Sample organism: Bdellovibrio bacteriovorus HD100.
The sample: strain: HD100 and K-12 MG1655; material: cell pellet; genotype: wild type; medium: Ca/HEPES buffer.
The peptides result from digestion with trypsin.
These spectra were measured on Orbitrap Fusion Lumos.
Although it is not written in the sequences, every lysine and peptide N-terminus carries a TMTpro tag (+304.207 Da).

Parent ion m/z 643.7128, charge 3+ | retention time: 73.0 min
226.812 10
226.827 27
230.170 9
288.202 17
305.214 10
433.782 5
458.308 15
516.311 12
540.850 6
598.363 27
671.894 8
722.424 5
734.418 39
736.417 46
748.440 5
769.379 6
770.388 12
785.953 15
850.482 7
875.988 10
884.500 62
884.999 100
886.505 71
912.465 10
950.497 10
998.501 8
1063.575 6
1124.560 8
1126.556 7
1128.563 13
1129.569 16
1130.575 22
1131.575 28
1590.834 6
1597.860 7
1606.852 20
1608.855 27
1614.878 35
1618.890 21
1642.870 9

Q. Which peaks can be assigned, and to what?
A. y4 (458.31) | y6 +FE (734.42) | y8 +TD (950.50) | y9 +L (1063.58) | y10++ +K (748.44) | b2++ +EK (433.78) | b4++ +LT (540.85) | b5++ +D (598.36) | b6++ +F (671.89) | b7++ +E (736.42) | b8++ +V (785.95) | intact tag (305.21)

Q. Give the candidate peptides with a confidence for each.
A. EKLTDFEVLAR, probability 99%